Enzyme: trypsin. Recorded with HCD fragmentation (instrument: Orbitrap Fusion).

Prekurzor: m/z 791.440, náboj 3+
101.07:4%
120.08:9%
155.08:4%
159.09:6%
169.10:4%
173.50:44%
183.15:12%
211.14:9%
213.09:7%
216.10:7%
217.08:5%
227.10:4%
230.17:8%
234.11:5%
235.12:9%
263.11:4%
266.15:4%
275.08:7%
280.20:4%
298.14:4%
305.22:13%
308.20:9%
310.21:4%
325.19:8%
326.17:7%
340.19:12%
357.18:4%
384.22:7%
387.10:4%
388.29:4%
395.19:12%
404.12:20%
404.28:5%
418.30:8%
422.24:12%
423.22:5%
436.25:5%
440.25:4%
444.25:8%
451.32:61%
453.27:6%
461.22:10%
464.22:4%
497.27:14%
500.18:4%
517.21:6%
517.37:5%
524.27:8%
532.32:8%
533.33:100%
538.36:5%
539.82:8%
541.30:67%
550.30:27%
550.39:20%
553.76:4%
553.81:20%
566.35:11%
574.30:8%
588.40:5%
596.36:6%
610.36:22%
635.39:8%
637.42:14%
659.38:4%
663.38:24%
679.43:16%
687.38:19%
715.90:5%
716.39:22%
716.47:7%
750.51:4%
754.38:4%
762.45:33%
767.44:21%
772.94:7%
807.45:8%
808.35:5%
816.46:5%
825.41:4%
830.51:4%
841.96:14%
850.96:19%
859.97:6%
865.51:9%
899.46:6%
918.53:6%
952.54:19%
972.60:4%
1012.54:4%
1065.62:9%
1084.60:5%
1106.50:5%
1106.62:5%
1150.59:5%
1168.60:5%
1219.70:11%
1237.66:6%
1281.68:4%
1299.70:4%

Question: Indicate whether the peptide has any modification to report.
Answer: Yes, as follows: a TMTpro tag on the N-terminus.

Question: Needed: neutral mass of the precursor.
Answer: It comes to 2371.298 Da, via (m/z − 1.00728) × 3.

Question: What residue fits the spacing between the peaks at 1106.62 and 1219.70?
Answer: For a gap of 113.08, the match is leucine or isoleucine (L/I), with residue mass 113.08.

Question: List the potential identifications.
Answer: (tmtpro)-LDPHPELLPDLSSLPPINT 99%

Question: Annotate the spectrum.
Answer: 216.10 (y2-H2O+) | 217.08 (y2-NH3+) | 234.11 (y2+) | 305.22 (tag ion) | 308.20 (int LPP) | 325.19 (int PIN) | 326.17 (int LPD) | 340.19 (int PEL) | 384.22 (b4++) | 418.30 (b1+) | 422.24 (int PPIN) | 444.25 (y4+) | 453.27 (int PELL) | 461.22 (int PHPE) | 497.27 (b6++) | 524.27 (y5-NH3+) | 533.33 (b2+) | 541.30 (y5+) | 553.81 (b7++) | 574.30 (int PHPEL) | 610.36 (b8++) | 687.38 (int PHPELL) | 716.39 (b10++) | 767.44 (b4+) | 772.94 (b11++) | 807.45 (b12-H2O++) | 816.46 (b12++) | 850.96 (b13-H2O++) | 859.97 (b13++) | 1106.62 (b7+) | 1219.70 (b8+)

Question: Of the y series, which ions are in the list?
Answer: y2, y4 and y5.

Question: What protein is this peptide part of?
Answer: Histone-lysine N-methyltransferase EHMT2 (Ehmt2, Q9Z148), residues 1245 to 1263.